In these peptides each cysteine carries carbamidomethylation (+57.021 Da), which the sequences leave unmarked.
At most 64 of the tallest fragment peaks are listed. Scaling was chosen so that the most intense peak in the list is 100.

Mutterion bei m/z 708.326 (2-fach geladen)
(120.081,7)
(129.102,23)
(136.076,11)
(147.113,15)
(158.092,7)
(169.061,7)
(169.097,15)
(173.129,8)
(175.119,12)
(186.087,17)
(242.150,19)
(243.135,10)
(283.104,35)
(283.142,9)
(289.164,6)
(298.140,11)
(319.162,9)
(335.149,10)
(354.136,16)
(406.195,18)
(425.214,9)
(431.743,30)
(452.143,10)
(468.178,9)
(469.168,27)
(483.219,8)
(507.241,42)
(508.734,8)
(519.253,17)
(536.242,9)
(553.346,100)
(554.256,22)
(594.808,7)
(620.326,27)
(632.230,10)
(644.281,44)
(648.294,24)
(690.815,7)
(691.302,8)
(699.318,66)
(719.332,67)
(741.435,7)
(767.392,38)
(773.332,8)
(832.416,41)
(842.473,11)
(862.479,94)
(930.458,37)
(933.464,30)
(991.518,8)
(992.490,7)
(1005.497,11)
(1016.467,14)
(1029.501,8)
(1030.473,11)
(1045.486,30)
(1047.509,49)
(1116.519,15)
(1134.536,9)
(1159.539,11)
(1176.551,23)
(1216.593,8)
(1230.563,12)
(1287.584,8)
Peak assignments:
* 120.081 = imm. F
* 129.102 = y1-H2O
* 136.076 = imm. Y
* 147.113 = y1
* 158.092 = a2
* 169.061 = b2-NH3
* 186.087 = b2
* 283.104 = b3-NH3
* 319.162 = y3
* 406.195 = y4
* 469.168 = b5-NH3
* 507.241 = y5
* 620.326 = y6
* 632.230 = b6-NH3
* 699.318 = prec-H2O 2+
* 767.392 = y7
* 930.458 = y8
* 1045.486 = y9
* 1116.519 = y10
* 1230.563 = y11
* 1287.584 = y12
Top hit: QGNADYFITSGDK [confident]
Elemental formula: C61H90N16O23
Explained intensity: 35%
Bond coverage: 11 of 12
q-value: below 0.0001
Neutral mass: 1414.637 Da

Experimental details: Organism(s): Scophthalmus maximus. Sample details: material: liver lipid droplets; time: 48 hours post-injection; treatment: PBS injection (control). Protease: trypsin. Instrument = Q Exactive HF; fragmentation = HCD.